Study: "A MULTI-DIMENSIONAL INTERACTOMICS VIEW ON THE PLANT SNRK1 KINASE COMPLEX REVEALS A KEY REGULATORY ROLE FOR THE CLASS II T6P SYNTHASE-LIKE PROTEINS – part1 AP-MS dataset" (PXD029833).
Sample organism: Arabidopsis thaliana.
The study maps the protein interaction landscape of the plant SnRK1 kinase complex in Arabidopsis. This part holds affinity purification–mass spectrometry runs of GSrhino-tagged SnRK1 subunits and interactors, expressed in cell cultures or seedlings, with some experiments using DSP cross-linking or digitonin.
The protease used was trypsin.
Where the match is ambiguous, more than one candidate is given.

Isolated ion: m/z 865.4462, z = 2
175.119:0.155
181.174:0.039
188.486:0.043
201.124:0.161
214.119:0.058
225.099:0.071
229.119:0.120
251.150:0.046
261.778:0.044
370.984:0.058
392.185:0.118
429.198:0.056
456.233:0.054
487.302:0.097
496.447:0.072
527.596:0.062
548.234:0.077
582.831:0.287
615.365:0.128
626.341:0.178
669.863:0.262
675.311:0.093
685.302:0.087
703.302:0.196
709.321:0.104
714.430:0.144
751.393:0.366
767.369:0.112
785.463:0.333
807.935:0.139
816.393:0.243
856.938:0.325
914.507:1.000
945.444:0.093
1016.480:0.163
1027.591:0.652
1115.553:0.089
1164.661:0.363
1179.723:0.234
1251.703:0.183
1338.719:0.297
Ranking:
* DLYSSHLEAVQNVVR - almost certain, 99%
Modifications: none
Chemical formula: C75H120N22O25
Matched intensity: 88%
Observed mass: 1728.878 Da
Peaks accounted for: 175.119 -> y1, 201.124 -> a2, 214.119 -> int. NV, 225.099 -> int. SH, 229.119 -> b2, 251.150 -> int. HL, 392.185 -> b3, 487.302 -> y4, 548.234 -> b5-H2O, 582.831 -> y10 2+, 615.365 -> y5, 626.341 -> y11 2+, 669.863 -> y12 2+, 675.311 -> a6, 685.302 -> b6-H2O, 703.302 -> b6, 714.430 -> y6, 751.393 -> y13 2+, 785.463 -> y7, 807.935 -> y14 2+, 816.393 -> b7, 856.938 -> precursor-NH3 2+, 914.507 -> y8, 945.444 -> b8, 1016.480 -> b9, 1027.591 -> y9, 1115.553 -> b10, 1164.661 -> y10, 1251.703 -> y11, 1338.719 -> y12